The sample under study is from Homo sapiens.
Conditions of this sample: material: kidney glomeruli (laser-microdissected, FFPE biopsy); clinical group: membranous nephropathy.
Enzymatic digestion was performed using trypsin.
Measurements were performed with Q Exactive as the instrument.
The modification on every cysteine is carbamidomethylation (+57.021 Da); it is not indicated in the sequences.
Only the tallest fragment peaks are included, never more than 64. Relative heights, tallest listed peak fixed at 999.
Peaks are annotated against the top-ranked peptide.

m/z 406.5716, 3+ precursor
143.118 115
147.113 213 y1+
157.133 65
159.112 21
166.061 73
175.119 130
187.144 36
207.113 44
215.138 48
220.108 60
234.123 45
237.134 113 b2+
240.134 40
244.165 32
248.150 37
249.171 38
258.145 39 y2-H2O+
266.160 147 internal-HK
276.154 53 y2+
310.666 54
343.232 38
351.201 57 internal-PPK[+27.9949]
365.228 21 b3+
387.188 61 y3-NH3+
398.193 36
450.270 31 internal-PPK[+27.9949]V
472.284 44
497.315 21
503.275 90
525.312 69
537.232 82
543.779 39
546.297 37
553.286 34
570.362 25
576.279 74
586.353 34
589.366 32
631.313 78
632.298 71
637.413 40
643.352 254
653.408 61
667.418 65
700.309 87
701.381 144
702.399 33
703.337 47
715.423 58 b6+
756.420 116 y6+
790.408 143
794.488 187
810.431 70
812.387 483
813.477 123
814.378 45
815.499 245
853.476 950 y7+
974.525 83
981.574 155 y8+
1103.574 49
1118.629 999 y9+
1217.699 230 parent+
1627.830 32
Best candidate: VHKPPK[+27.9949]VQEK
Probability: 85%
Competing matches: anything else, 15%
Modified residues: formylation on K6
Calculated monoisotopic mass: 1216.6928 Da
Precursor mass error: +0.1 ppm
Backbone bonds with an ion: 7 of 9
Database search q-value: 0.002
Taxon: Homo sapiens
Order not fixed by the main ion series: P5-K6, V7-Q8